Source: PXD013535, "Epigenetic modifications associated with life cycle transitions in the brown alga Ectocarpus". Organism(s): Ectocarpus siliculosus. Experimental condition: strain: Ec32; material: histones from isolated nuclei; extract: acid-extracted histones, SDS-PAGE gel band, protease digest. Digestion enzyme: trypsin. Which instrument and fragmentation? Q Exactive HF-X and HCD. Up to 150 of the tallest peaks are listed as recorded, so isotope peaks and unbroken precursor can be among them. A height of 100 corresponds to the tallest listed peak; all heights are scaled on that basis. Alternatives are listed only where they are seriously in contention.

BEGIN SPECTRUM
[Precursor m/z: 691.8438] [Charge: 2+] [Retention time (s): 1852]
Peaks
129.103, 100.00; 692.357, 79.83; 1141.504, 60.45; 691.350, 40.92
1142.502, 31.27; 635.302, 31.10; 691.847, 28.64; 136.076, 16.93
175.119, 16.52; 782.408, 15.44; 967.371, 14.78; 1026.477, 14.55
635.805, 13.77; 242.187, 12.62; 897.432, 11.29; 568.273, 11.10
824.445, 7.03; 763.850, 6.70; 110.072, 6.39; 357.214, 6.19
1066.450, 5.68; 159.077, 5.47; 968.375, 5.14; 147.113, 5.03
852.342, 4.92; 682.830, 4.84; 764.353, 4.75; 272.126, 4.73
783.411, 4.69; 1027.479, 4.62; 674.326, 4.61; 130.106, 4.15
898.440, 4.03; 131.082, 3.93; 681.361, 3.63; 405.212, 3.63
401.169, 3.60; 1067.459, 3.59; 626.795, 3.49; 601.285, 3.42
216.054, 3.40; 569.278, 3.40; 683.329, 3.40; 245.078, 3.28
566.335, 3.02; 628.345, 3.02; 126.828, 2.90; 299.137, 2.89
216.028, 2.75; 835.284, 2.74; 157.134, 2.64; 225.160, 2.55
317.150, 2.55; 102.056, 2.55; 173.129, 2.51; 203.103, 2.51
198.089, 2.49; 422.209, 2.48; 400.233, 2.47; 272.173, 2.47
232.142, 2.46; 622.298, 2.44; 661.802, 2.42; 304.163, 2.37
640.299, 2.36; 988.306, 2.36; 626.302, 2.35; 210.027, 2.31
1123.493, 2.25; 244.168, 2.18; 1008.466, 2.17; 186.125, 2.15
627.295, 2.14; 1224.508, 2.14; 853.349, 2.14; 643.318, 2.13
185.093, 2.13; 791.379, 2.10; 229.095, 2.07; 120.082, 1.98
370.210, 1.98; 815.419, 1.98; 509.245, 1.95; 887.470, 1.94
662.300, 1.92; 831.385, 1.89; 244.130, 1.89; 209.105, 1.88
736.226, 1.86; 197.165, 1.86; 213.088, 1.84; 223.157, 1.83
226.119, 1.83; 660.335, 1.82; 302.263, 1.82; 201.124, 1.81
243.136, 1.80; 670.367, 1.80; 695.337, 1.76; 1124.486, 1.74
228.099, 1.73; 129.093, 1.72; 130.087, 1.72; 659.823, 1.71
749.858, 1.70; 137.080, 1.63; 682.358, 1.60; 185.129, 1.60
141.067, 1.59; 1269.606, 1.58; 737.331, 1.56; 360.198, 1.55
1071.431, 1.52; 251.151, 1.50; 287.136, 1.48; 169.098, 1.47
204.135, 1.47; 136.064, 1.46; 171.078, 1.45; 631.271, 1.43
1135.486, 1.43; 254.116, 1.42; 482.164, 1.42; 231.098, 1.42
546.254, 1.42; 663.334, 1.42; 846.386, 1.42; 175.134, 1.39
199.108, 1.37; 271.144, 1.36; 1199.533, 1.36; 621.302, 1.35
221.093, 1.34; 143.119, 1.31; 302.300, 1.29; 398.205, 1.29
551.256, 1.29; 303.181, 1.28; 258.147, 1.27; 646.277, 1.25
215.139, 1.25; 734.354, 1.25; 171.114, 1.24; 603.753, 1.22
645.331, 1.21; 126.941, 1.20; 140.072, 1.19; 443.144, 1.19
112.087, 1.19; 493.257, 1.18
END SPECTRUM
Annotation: 175.119 y1+, 304.163 y2+, 405.212 y3+, 568.273 y4+, 681.361 y5+, 782.408 y6+, 897.432 y7+, 1026.477 y8+, 1141.504 y9+, 1269.606 y10+, 635.302 y10++, 242.187 b2+, 357.214 b3+, 601.285 b5+, 815.419 b7+, 287.136 y2-NH3+, 1008.466 y8-H2O+, 1123.493 y9-H2O+, 626.302 y10-H2O++, 626.795 y10-NH3++, 225.160 b2-NH3+, 691.847 precursor++, 203.103 internal-TE-CO, 213.088 internal-TE-H2O, 215.139 internal-TI, 231.098 internal-TE, 244.130 internal-KD, 245.078 internal-DE, 102.056 E immonium, 112.087 R-NH3 immonium, 136.076 Y immonium, 137.080 Y immonium iso1, 569.278 y4+ iso1, 627.295 y10-NH3++ iso1, 635.805 y10++ iso1, 682.358 y5+ iso1, 783.411 y6+ iso1, 898.440 y7+ iso1, 1027.479 y8+ iso1, 1124.486 y9-H2O+ iso1, 1142.502 y9+ iso1
Peptide call: LKDEDTIYTER (confidence 0.99)
Mods: none | Chemical formula: C59H95N15O23 | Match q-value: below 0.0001 | Protein match: UBX domain-containing protein (Esi_0003_0017, D7FVT5) | Residues: 51-61 | Organism: Ectocarpus siliculosus | Residues whose order the peaks leave open: none